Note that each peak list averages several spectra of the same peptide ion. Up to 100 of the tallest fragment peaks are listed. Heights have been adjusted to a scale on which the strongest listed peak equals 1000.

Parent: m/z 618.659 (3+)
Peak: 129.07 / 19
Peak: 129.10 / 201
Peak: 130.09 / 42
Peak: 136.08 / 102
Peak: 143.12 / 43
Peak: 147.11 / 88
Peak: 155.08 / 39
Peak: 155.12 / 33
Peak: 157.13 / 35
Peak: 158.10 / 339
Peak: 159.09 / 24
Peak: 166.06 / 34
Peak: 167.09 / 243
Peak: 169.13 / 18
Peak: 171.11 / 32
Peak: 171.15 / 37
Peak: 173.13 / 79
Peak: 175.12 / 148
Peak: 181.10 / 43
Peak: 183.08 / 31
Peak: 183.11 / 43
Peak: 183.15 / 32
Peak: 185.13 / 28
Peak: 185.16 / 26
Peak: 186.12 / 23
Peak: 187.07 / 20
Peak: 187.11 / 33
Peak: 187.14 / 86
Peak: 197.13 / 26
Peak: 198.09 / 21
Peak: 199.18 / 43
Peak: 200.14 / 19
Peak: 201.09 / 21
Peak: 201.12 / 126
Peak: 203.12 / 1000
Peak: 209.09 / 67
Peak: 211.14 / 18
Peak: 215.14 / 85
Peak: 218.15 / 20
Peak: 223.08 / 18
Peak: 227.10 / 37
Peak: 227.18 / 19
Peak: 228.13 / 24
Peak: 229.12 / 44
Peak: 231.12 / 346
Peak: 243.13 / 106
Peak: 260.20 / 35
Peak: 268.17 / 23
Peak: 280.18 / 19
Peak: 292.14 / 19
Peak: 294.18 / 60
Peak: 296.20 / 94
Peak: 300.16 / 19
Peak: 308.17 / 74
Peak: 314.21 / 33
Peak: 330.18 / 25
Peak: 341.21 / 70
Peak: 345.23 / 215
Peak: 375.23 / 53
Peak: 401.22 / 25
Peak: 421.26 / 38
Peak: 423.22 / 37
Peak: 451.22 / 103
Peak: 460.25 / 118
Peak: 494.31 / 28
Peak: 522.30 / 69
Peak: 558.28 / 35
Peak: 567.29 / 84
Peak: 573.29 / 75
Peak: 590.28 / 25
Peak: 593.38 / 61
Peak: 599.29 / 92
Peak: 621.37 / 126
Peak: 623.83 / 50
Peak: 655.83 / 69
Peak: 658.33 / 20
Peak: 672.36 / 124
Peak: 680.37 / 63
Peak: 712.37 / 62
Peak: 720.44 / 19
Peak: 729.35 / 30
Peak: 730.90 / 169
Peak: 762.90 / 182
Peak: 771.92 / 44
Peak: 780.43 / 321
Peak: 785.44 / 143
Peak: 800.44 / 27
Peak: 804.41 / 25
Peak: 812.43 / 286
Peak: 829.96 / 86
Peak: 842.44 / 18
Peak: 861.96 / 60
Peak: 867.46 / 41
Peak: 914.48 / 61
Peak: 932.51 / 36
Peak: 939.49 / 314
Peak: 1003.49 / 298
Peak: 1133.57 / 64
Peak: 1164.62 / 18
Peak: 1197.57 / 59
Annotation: 175.12 = y1, 203.12 = a2, 231.12 = b2, 296.20 = VTL-H2O internal, 314.21 = VTL internal, 330.18 = b3, 345.23 = y3, 421.26 = LIH(cam) internal, 460.25 = y4, 522.30 = b9-H2O 2+, 567.29 = y10-CH4SO 2+, 590.28 = y10-H2O 2+, 599.29 = y10 2+, 623.83 = y11-CH4SO 2+, 655.83 = y11 2+, 680.37 = y12-CH4SO 2+, 712.37 = y12 2+, 729.35 = y7-CH4SO, 730.90 = y13-CH4SO 2+, 762.90 = y13 2+, 780.43 = y14-CH4SO 2+, 812.43 = y14 2+, 829.96 = y15-CH4SO 2+, 842.44 = y8-CH4SO, 861.96 = y15 2+, 939.49 = y9-CH4SO, 1003.49 = y9, 1133.57 = y10-CH4SO, 1197.57 = y10
Best hit: MVVTLIH(cam)PIAM(ox)DDGLR
Confidence: near certain
Mods: carbamidomethylation on H7 and oxidation on M11
Chemical formula: C80H136N22O24S2

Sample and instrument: The sample was obtained from Escherichia coli. The experiment used HCD for fragmentation.